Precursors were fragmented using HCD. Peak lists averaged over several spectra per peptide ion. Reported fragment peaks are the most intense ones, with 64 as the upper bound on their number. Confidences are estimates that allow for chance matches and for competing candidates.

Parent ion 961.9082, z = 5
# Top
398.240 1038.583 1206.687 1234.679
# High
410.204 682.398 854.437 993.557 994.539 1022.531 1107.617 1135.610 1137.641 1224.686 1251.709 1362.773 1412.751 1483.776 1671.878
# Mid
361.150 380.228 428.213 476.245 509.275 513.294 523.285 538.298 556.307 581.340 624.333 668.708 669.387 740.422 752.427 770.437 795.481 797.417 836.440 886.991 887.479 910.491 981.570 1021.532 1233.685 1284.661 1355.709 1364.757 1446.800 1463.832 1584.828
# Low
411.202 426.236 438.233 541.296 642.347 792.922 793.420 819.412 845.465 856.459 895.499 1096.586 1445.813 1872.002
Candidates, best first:
1) QVTLRESGPALVKPTQTLTLTC(+57.02)TFSGFSLSTAGMSVGWIRQPPGK (confidence 90%)
PTMs: carbamidomethylation on C22; Elemental formula: C213H346N58O64S2; Bonds covered: 14 of 44
Identified fragments: y4 (398.240), y6 +RQ (682.398), y7 +I (795.481), y8 +W (981.570), y9 +G (1038.583), y10 +V (1137.641), y11 +S (1224.686), y12 +M (1355.709), y13 +G (1412.751), y14 +A (1483.776), y15 +T (1584.828), y15(2+) (792.922), y16 +S (1671.878), y16(2+) (836.440), y18 +SL (1872.002), b12 (1251.709), y4-H2O (380.228), y5-NH3 (509.275), y11-H2O (1206.687), b5-NH3 (581.340), b7-NH3 (797.417), b8-NH3 (854.437), b9-NH3(2+) (476.245), b10-H2O (1021.532), b10-NH3 (1022.531), b11-NH3 (1135.610), b12-H2O (1233.685), b12-NH3 (1234.679), b13-NH3 (1362.773), b17-NH3(2+) (895.499), TAGM internal (361.150), PTQT internal (428.213), GWIR internal (513.294), PTQTL internal (541.296), PTQTLT internal (642.347), y15(2+) iso1 (793.420)